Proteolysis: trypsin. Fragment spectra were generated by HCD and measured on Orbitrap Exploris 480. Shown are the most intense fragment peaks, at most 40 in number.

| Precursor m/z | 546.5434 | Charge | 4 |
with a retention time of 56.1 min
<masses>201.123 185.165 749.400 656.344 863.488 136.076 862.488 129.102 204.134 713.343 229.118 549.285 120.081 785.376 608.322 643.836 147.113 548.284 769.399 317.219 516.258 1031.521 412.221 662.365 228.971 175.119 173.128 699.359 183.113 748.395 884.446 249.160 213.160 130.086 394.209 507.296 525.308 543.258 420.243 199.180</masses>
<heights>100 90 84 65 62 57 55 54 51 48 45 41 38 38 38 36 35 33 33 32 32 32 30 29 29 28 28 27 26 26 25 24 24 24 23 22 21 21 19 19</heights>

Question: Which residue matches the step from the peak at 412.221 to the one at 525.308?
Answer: The residue mass of leucine or isoleucine (L/I) is 113.084, which matches the gap of 113.087.

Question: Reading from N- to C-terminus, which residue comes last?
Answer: Lysine, K.

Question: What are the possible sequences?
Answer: IPNSIMIQAAIFVHDKEEK (0.99)

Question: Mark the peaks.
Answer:
  656.344 b6+
  129.102 y1-H2O+
  120.081 imm F
  785.376 y6+
  608.322 y10++
  643.836 y11++
  147.113 y1+
  516.258 y8++
  1031.521 y8+
  412.221 b4+
  699.359 y12-NH3++
  884.446 y7+
  130.086 y1-NH3+
  394.209 b4-H2O+
  507.296 b5-H2O+
  525.308 b5+
  543.258 internal PNSIM

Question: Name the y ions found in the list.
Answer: y1, y6, y7, y8, y10 and y11.

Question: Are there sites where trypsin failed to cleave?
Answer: 1; cleavage was missed after K16.